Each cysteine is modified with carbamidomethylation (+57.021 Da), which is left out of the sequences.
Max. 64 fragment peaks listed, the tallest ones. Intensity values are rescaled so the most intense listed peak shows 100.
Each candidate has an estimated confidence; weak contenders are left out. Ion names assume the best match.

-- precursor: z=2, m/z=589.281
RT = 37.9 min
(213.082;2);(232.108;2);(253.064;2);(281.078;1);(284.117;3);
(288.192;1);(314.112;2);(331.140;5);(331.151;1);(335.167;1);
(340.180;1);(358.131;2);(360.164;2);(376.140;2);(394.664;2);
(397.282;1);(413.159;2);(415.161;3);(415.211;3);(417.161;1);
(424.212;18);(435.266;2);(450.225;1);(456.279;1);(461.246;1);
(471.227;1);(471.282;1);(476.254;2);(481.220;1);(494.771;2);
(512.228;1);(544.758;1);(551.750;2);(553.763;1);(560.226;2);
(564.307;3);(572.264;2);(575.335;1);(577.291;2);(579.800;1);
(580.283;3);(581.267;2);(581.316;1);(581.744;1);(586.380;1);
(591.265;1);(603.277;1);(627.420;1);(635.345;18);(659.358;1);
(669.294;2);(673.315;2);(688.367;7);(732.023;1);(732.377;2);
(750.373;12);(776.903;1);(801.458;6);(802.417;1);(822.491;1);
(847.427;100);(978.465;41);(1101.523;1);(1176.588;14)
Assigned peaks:
  435.266 y3 +FIR
  564.307 y4 +E
  635.345 y5 +A
  750.373 y6 +D
  847.427 y7 +P
  424.212 y7(2+)
  978.465 y8 +M
  553.763 y9(2+) +Q
  331.140 b3 +AQM
  415.211 y7-18(2+)
  481.220 y8-17(2+)
  544.758 y9-18(2+)
  314.112 b3-17
  580.283 p-18(2+)
  415.161 internal MPDA
  560.226 internal PDAEF
  673.315 internal PDAEFI
Proposed sequence: AQMPDAEFIR (confidence 99%)
Chemical formula: C51H80N14O16S | Explained intensity: 70% | Cleavages seen: 7 of 9 | Termini: one end was not made by the enzyme | Stretches of unproven order: F8-R10

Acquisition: Cleavage enzyme: trypsin.